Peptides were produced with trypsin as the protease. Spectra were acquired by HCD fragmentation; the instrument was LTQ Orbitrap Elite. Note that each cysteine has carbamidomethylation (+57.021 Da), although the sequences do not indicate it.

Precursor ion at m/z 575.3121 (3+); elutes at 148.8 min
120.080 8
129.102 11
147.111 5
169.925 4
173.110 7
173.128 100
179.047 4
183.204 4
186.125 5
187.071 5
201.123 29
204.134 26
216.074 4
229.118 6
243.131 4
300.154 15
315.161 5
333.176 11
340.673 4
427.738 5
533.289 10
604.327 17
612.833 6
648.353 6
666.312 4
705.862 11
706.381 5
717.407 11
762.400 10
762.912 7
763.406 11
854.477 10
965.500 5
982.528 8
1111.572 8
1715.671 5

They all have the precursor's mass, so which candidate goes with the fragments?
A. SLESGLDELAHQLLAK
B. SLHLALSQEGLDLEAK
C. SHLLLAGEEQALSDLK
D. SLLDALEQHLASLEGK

D
Ion types: b and y; matched: 3 for A, 3 for B, 1 for C and 15 for D.

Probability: 99%
Peak annotations: a2 = 173.13, b2 = 201.12, y2 = 204.13, y6 = 604.33, internal LDA = 300.15, y13^2 = 705.86, y3 = 333.18, y1-H2O = 129.10, y7 = 717.41, y14^2 = 762.40, y5 = 533.29, y8 = 854.48, y9 = 982.53, y10 = 1111.57, y12^2 = 648.35, y11^2 = 612.83, internal LD = 229.12, y8^2 = 427.74, y3-H2O = 315.16, y1 = 147.11, internal DA = 187.07, y9-NH3 = 965.50, y2-H2O = 186.13, internal LE = 243.13